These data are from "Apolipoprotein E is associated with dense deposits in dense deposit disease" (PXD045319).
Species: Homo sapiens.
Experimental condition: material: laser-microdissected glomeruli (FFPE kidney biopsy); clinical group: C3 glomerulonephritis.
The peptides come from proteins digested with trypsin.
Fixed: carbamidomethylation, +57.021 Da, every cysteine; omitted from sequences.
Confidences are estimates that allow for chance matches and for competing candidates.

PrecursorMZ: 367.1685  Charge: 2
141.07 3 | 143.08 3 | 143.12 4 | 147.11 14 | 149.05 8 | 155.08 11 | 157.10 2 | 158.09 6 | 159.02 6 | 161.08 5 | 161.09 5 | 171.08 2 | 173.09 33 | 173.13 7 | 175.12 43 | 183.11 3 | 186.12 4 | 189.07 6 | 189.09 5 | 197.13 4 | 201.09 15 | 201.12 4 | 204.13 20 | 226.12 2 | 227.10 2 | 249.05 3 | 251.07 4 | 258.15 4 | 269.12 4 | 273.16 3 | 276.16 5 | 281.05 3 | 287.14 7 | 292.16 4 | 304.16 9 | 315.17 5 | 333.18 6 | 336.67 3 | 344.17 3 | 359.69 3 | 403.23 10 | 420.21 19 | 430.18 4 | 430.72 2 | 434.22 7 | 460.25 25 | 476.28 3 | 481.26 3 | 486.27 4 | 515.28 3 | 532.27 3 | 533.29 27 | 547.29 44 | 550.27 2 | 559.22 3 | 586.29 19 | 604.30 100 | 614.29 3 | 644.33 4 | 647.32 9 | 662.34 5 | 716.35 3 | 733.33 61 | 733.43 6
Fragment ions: 175.12 y1 +R, 304.16 y2 +E, 403.23 y3 +V, 460.25 y4 +G, 586.29 y6 +GS(-h2o), 430.18 b5, 559.22 b6 +E, 158.09 y1-NH3, 287.14 y2-NH3, 141.07 b2-CH4SO, 733.33 parent
Plausible peptides:
1. M(ox)GS(-h2o)GVER (confidence 25%)
Observed mass: 732.322 Da